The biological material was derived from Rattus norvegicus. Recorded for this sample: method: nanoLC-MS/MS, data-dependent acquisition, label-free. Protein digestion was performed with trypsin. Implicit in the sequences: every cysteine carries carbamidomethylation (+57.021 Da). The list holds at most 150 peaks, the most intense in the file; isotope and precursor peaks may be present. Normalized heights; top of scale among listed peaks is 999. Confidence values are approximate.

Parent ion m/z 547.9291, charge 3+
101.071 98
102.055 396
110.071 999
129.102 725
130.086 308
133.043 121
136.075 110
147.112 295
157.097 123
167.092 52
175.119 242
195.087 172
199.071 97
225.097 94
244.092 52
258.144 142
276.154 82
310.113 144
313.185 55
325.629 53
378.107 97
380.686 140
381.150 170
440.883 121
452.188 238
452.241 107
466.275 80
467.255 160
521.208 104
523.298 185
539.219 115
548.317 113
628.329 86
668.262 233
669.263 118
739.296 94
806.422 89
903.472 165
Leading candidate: HGDAASEAPSKDTVEK
Match probability: 99%
Modifications: none | Chemical formula: C67H108N20O28 | Mass error: +0.8 ppm | Intensity explained: 74% | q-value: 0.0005 | Protein: Chromogranin-A (Chga, P10354) | Position in protein: 132-147 | Observed mass: 1640.765 Da
Assignments:
ion	m/z
E immonium	102.06
H immonium	110.07
y1-H2O	129.10
y1-NH3	130.09
y1	147.11
a2	167.09
b2	195.09
internal GDA	244.09
y2-H2O	258.14
y2	276.15
b3	310.11
internal PSK	313.19
b7-H2O++	325.63
b4	381.15
b5	452.19
y8++	452.24
b6-H2O	521.21
b6	539.22
internal PSKDTV	628.33
b7	668.26
b7 isotope	669.26
b8	739.30
y7	806.42
y8	903.47